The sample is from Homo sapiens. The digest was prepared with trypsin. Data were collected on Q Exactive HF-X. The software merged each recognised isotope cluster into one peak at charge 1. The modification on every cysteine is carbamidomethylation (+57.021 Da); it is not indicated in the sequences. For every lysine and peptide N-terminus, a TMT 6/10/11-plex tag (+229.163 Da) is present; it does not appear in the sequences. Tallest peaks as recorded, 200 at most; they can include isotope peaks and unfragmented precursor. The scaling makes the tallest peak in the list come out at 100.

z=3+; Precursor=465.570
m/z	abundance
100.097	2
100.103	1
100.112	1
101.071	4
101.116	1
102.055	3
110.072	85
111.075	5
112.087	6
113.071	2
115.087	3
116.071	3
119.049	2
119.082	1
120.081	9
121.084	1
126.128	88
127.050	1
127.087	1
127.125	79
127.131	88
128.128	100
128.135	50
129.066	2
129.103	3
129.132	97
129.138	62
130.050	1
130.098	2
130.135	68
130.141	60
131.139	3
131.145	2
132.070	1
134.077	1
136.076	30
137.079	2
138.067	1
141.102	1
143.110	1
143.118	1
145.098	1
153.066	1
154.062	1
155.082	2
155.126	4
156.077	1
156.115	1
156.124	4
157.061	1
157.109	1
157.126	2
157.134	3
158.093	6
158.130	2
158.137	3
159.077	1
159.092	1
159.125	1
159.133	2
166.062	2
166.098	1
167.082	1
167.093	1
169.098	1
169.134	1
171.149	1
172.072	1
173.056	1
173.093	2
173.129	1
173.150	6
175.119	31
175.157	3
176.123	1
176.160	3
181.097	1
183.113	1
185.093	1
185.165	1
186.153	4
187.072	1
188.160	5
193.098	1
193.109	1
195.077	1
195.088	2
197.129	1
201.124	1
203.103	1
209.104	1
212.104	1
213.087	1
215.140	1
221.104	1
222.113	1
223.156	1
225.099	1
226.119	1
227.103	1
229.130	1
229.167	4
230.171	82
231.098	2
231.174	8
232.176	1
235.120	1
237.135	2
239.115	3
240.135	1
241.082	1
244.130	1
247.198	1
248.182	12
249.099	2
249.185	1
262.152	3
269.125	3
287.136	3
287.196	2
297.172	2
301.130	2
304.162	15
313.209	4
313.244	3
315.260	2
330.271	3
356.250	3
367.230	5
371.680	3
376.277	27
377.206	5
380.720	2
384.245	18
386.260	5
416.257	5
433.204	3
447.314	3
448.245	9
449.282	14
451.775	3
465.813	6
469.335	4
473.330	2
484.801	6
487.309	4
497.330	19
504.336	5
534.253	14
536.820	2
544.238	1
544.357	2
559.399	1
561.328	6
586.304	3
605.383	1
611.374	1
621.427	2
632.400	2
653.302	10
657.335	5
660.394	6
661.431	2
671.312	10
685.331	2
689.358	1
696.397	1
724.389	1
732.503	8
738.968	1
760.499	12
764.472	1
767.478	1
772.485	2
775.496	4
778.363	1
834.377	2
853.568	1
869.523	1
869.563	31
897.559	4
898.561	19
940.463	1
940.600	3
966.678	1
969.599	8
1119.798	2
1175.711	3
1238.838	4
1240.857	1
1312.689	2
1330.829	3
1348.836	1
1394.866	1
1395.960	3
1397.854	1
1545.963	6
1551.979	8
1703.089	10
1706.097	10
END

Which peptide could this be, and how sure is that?
M(ox)ALYHTEER [0.99]

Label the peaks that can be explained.
128.13: tag reporter, 129.13: tag reporter, 126.13: tag reporter, 127.13: tag reporter, 110.07: Imm-H, 230.17: whole tag, 127.13: tag reporter, 130.14: tag reporter, 129.14: tag reporter, 130.14: tag reporter, 128.14: tag reporter, 175.12: y1, 136.08: Imm-Y, 497.33: b3-CH4SO, 384.25: b2-CH4SO, 304.16: y2, 534.25: y4, 653.30: y5-H2O, 671.31: y5, 448.25: b2, 231.17: whole tag iso1, 660.39: b4-CH4SO, 561.33: b3, 112.09: Imm-R-NH3, 158.09: y1-NH3, 111.08: Imm-H iso1, 377.21: b1, 433.20: y3, 102.06: Imm-E, 131.14: tag reporter, 287.14: y2-NH3, 131.15: tag reporter, 137.08: Imm-Y iso1, 834.38: y6, 176.12: y1 iso1, 724.39: b4, 157.11: y1-H2O, 696.40: a4, 232.18: whole tag iso2

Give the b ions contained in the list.
b1, b2, b3 and b4.

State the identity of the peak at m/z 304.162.
The ion observed at m/z 304.162 is y2. It represents the last 2 residues (ER), charge 1+.

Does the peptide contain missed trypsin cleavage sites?
The peptide contains none.

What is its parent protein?
Inorganic pyrophosphatase 2, mitochondrial (PPA2, Q9H2U2), residues 32 to 40.